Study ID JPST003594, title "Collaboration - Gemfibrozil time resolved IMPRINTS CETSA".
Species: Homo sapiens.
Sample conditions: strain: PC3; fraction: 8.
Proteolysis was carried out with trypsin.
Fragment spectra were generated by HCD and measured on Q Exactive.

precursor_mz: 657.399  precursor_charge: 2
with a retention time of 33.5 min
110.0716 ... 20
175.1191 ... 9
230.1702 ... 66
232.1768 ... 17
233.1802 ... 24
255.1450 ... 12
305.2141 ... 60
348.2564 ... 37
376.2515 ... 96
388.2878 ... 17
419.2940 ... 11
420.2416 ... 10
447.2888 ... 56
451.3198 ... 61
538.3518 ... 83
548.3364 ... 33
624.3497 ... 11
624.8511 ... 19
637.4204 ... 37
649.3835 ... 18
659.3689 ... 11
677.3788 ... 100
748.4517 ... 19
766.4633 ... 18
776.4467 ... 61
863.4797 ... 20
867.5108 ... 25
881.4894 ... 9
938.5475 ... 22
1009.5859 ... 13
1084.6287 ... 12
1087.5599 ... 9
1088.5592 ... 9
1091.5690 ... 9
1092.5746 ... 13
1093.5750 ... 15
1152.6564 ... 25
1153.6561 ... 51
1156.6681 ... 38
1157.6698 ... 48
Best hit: (tmtpro)-AATEVSK(tmtpro)
Probability: 0.99
Mods: a TMTpro tag on the N-terminus and a TMTpro tag on K7 | Formula: C45[13C]14H102N10[15N]4O18 | Monoisotopic mass: 1312.7848 Da | From protein: A-kinase anchor protein 12 (AKAP12, Q02952) | Residues: 876-882 | Measured neutral mass: 1312.783 Da | Order not fixed by the main ion series: none
Fragment matches:
* 305.2141 = intact tag
* 348.2564 = a1
* 376.2515 = b1
* 419.2940 = a2
* 447.2888 = b2
* 451.3198 = y1
* 538.3518 = y2
* 548.3364 = b3
* 637.4204 = y3
* 649.3835 = a4
* 659.3689 = b4-H2O
* 677.3788 = b4
* 748.4517 = y4-H2O
* 766.4633 = y4
* 776.4467 = b5
* 863.4797 = b6
* 867.5108 = y5
* 938.5475 = y6